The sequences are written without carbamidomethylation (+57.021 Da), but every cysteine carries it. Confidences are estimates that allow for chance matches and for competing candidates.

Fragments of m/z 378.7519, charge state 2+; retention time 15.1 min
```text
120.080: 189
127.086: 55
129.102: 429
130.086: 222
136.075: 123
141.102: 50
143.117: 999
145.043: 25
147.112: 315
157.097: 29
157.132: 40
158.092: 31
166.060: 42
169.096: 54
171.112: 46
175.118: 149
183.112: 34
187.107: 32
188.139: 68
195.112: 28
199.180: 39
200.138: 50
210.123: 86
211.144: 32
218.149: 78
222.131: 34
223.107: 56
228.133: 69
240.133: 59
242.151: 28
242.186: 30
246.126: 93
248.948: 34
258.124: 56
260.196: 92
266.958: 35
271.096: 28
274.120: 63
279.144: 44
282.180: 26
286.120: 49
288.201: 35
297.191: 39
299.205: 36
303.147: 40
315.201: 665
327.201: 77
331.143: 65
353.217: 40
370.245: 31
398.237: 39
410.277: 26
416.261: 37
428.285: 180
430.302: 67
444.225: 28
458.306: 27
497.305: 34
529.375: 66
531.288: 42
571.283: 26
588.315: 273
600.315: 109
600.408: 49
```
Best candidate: (fo)-KAVAVLK
Assignment confidence: more likely than not
Other contenders: K(fo)AVAVLK (less likely)
The peaks do not settle the modification site.
Observed mass: 755.489 Da
What each peak is under the best match: 129.10: a1; 130.09: y1-NH3; 147.11: y1; 157.10: b1; 200.14: a2; 210.12: b2-H2O; 228.13: b2; 242.15: internal AVA; 242.19: y2-H2O; 260.20: y2; 299.21: a3; 327.20: b3; 370.25: a4; 398.24: b4; 430.30: y4; 497.31: b5; 600.41: y6

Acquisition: The specimen is from Arabidopsis thaliana. Recorded for this sample: material: anthers; time: flower stage 12-15; extract: immunoprecipitate. Cleavage enzyme: trypsin. Fragment spectra were generated by HCD and measured on LTQ.